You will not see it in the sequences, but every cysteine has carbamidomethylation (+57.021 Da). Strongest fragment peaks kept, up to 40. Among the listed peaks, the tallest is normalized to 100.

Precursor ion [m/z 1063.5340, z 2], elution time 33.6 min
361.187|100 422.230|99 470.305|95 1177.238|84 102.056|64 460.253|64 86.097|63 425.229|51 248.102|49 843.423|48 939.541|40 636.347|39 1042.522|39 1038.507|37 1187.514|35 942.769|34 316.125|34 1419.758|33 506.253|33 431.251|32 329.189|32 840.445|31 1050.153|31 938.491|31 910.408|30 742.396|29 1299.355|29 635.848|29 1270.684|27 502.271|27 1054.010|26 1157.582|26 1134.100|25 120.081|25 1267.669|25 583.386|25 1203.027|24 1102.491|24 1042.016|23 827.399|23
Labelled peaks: none made
Best match: unassigned

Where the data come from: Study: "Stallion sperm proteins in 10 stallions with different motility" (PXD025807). Sample from Equus caballus. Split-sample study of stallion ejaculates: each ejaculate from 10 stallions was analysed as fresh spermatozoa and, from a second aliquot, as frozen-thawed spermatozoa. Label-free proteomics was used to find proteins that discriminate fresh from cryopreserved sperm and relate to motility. Sample details: material: spermatozoa; method: reversed-phase UHPLC, positive ESI, Q-TOF, auto MS/MS, label-free. The proteins were cleaved with trypsin. Ion dissociation was performed by CID.